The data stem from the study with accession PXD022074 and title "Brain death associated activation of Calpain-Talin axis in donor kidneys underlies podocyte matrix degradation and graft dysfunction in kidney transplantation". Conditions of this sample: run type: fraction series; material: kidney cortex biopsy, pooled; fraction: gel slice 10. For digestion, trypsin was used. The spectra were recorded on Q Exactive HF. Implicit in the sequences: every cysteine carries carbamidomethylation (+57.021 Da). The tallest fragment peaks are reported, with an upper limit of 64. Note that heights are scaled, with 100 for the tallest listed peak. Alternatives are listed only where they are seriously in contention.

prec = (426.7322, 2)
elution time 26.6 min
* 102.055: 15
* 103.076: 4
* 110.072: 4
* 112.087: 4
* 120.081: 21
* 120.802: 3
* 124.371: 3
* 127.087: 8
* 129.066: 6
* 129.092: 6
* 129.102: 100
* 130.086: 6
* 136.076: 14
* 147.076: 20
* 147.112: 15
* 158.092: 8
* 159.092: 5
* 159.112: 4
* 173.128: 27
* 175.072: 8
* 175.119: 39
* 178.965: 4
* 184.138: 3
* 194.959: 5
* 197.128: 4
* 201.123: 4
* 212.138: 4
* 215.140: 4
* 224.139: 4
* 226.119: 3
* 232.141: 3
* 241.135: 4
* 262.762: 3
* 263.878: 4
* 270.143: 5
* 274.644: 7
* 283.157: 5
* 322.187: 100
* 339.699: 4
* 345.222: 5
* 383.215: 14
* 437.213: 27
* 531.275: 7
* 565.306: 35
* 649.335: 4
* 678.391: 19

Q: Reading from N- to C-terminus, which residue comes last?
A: Arginine (R)

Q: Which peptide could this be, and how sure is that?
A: SSLKDFR
ID confidence: almost certain
Could also be: -

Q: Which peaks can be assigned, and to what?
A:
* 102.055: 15 unknown
* 103.076: 4 unknown
* 110.072: 4 unknown
* 112.087: 4 R-NH3 immonium
* 120.081: 21 F immonium
* 120.802: 3 unknown
* 124.371: 3 unknown
* 127.087: 8 unknown
* 129.066: 6 unknown
* 129.092: 6 unknown
* 129.102: 100 unknown
* 130.086: 6 unknown
* 136.076: 14 unknown
* 147.076: 20 a2
* 147.112: 15 unknown
* 158.092: 8 y1-NH3
* 159.092: 5 unknown
* 159.112: 4 unknown
* 173.128: 27 SL-CO internal
* 175.072: 8 b2
* 175.119: 39 y1
* 178.965: 4 unknown
* 184.138: 3 unknown
* 194.959: 5 unknown
* 197.128: 4 unknown
* 201.123: 4 SL internal
* 212.138: 4 unknown
* 215.140: 4 unknown
* 224.139: 4 unknown
* 226.119: 3 unknown
* 232.141: 3 unknown
* 241.135: 4 unknown
* 262.762: 3 unknown
* 263.878: 4 unknown
* 270.143: 5 b3-H2O
* 274.644: 7 y4-NH3++
* 283.157: 5 y4++
* 322.187: 100 y2
* 339.699: 4 y5++
* 345.222: 5 unknown
* 383.215: 14 y6++
* 437.213: 27 y3
* 531.275: 7 b5
* 565.306: 35 y4
* 649.335: 4 unknown
* 678.391: 19 y5

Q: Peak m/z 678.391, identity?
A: Identity of m/z 678.391: y5 - the last 5 residues (LKDFR), charge 1+.

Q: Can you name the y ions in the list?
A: y1, y2, y3, y4, y5 and y6.

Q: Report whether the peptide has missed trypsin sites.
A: 1 altogether: after K4.

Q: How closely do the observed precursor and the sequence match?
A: m/z (calc) = 426.7323; error = -0.3 ppm.